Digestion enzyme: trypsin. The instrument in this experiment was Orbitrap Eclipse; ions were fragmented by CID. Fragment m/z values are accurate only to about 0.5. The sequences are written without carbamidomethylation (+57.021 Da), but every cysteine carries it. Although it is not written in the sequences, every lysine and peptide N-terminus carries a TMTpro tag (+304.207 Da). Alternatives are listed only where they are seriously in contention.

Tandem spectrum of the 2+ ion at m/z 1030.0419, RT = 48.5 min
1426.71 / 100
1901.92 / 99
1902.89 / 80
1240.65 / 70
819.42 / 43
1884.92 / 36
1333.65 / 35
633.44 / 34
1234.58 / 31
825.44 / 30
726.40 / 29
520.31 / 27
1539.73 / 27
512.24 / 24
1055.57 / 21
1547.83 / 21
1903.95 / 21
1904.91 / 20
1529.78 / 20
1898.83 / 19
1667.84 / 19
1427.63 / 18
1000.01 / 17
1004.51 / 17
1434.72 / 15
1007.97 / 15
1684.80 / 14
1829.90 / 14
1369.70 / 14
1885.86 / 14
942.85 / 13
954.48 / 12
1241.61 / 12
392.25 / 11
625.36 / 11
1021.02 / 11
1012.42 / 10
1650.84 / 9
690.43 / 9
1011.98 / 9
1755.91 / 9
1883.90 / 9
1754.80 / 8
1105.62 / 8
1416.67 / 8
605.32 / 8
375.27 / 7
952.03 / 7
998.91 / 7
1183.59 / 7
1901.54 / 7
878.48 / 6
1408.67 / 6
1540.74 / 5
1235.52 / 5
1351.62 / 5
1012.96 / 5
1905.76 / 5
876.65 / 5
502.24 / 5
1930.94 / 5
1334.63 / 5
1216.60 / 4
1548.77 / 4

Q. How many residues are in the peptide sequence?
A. Residue count: 16.

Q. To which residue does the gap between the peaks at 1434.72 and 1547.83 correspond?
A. Measured gap 113.11 versus residue mass 113.08: a match to leucine or isoleucine (L/I).

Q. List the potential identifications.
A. SQIGEGQTEVTLHAER
Probability: 0.99

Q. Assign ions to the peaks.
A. 375.27 y3 | 392.25 b1 | 502.24 b2-H2O | 512.24 y4 | 520.31 b2 | 605.32 a3 | 625.36 y5 | 633.44 b3 | 690.43 b4 | 726.40 y6 | 819.42 b5 | 825.44 y7 | 876.65 b6 | 878.48 b14++ | 954.48 y8 | 1004.51 b7 | 1021.02 p-H2O++ | 1055.57 y9 | 1105.62 b8 | 1183.59 y10 | 1216.60 b9-H2O | 1234.58 b9 | 1235.52 b9 M+1 | 1240.65 y11 | 1241.61 y11 M+1 | 1333.65 b10 | 1334.63 b10 M+1 | 1351.62 y12-H2O | 1369.70 y12 | 1408.67 y13-H2O | 1416.67 b11-H2O | 1426.71 y13 | 1427.63 y13 M+1 | 1434.72 b11 | 1529.78 b12-H2O | 1539.73 y14 | 1540.74 y14 M+1 | 1547.83 b12 | 1548.77 b12 M+1 | 1650.84 y15-NH3 | 1667.84 y15 | 1684.80 b13 | 1755.91 b14 | 1884.92 b15 | 1885.86 b15 M+1

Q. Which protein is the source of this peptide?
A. PRC-barrel domain-containing protein (KY5_6535, A0A291QJC0), residues 235 to 250.

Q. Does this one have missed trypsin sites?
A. Zero.